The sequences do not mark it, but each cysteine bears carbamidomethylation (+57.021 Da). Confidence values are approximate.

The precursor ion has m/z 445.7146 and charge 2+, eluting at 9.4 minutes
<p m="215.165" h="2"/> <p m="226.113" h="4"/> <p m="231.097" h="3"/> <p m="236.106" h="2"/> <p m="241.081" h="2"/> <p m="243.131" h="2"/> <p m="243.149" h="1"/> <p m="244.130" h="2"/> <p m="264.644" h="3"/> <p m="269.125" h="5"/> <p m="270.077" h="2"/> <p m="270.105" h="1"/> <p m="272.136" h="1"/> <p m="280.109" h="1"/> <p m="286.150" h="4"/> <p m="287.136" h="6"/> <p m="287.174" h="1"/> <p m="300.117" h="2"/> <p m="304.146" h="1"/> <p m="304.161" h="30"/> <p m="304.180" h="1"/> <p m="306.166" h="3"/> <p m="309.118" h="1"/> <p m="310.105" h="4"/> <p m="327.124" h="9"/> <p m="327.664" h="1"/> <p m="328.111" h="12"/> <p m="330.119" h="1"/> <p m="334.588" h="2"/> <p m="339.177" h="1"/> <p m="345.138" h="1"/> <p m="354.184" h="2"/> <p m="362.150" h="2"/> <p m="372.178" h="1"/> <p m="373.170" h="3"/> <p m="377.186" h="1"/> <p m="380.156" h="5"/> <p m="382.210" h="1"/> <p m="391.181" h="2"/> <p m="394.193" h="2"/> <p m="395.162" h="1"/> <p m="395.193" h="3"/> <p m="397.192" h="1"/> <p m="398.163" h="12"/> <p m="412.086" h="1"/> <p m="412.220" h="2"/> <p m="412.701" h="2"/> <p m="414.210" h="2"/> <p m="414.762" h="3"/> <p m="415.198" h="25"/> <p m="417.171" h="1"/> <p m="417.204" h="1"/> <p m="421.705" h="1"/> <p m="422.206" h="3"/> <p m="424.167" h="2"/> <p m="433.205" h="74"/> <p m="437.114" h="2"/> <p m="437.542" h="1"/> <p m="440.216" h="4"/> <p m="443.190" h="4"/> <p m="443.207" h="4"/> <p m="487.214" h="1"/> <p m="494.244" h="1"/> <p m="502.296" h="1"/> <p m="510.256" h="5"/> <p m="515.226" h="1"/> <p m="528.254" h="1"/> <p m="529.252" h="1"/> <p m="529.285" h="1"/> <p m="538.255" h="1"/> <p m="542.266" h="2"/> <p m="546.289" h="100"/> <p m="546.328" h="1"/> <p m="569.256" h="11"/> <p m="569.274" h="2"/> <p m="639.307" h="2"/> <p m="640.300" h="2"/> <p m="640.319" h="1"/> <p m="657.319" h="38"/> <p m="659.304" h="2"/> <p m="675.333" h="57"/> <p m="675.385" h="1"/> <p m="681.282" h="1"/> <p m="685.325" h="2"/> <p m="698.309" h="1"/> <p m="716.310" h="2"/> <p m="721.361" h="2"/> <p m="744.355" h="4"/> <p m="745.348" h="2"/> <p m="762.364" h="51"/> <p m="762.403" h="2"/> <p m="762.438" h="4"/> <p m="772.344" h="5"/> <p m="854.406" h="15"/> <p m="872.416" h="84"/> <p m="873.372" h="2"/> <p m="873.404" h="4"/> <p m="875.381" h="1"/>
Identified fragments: 304.161 [y2 +ER], 433.205 [y3 +E], 546.289 [y4 +L], 675.333 [y5 +E], 762.364 [y6 +S], 345.138 [b3 +QSE], 716.310 [b6 +LEE], 286.150 [y2-H2O], 287.136 [y2-NH3], 415.198 [y3-H2O], 264.644 [y4-H2O(2+)], 657.319 [y5-H2O], 744.355 [y6-H2O], 373.170 [y6-NH3(2+)], 328.111 [b3-NH3], 440.216 [b4-H2O], 569.256 [b5-H2O], 372.178 [int ELE]
Proposed peptide: QSELEER (confidence 99%)
Mods: none; Calculated monoisotopic mass: 889.4141 Da; Bond coverage: 6 of 6

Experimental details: The sample was obtained from Brucella abortus. Recorded for this sample: material: cell lysate; extract: Strep-tag affinity pull-down of MpcA (MagStrep XT beads). The proteins were cleaved with trypsin. The instrument in this experiment was timsTOF Pro.